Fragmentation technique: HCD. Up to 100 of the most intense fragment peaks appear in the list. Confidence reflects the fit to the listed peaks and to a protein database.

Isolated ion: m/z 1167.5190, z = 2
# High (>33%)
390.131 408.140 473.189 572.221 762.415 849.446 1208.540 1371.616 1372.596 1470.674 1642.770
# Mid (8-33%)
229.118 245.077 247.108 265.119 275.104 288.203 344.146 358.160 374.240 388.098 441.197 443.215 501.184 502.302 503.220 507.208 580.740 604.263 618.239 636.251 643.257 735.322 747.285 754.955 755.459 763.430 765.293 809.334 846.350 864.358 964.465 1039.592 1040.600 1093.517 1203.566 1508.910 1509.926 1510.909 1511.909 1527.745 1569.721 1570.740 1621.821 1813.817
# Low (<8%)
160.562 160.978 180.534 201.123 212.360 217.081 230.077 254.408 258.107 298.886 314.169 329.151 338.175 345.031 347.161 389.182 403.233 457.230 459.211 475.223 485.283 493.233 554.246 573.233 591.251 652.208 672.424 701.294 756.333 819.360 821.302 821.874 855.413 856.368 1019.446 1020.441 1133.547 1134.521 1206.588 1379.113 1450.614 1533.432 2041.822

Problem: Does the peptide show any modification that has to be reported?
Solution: No modification to report.

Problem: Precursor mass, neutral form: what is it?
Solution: First m/z − 1.00728, then × 2: 2333.023 Da.

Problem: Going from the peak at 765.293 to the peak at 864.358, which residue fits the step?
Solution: The observed gap, 99.065, agrees with the residue mass of valine (V), 99.068.

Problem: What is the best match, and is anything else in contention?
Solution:
1) EYDIDEVVYDEDSPYQNIK (confidence 0.99)

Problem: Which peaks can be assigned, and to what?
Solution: 201.123 -> internal-DI-CO; 217.081 -> internal-DE-CO; 229.118 -> internal-DI; 245.077 -> internal-DE; 265.119 -> a2; 275.104 -> b2-H2O; 344.146 -> internal-DID; 358.160 -> internal-IDE; 374.240 -> y3; 389.182 -> internal-PYQ; 390.131 -> b3-H2O; 408.140 -> b3; 443.215 -> internal-DEVV; 457.230 -> internal-IDEV; 473.189 -> internal-DIDE; 502.302 -> y4; 507.208 -> internal-YDID; 618.239 -> b5-H2O; 636.251 -> b5; 747.285 -> b6-H2O; 762.415 -> y6; 765.293 -> b6; 846.350 -> b7-H2O; 849.446 -> y7; 864.358 -> b7; 964.465 -> y8; 1093.517 -> y9; 1208.540 -> y10; 1371.616 -> y11; 1470.674 -> y12; 1813.817 -> y15

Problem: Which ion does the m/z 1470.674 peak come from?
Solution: The ion observed at m/z 1470.674 is y12. It represents the last 12 residues (VYDEDSPYQNIK), charge 1+.

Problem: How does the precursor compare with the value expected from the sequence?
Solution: A theoretical m/z of 1167.5184 puts the error at +0.5 ppm.

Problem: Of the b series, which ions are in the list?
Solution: b3, b5, b6 and b7.